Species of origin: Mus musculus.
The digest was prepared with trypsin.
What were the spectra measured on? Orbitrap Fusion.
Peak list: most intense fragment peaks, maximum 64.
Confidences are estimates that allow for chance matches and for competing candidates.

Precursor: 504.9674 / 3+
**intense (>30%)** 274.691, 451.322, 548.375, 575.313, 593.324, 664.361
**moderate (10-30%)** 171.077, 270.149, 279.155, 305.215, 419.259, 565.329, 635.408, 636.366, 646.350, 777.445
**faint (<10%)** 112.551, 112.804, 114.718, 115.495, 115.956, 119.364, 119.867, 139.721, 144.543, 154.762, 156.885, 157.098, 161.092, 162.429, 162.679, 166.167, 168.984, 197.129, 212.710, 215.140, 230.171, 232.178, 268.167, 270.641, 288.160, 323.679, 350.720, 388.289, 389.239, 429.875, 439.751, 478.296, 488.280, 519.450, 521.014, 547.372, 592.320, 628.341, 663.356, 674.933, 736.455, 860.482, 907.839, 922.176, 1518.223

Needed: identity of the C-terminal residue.
Lysine [K].

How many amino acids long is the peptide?
It contains 9 residues.

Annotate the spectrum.
- y1, 451.322
- y2, 548.375
- y2++, 274.691
- y3, 635.408
- y4, 736.455
- b1, 419.259
- b3, 593.324
- b4, 664.361
- b5, 777.445
- b2-H2O, 488.280
- b3-H2O, 575.313
- b4-H2O, 646.350
- b6-H2O, 860.482
- a2, 478.296
- a3, 565.329
- a4, 636.366
- internal IT-H2O, 197.129
- internal IT, 215.140
- intact tag, 305.215

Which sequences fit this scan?
(+304.21)-NSSAITSPK(+304.21) (99%)

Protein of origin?
Calcium/calmodulin-dependent protein kinase type II subunit beta (Camk2b, P28652), residues 361 to 369.

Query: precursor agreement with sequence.
Referenced to the computed m/z of 504.9674, the error is -0.1 ppm.

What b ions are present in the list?
b1, b3, b4 and b5.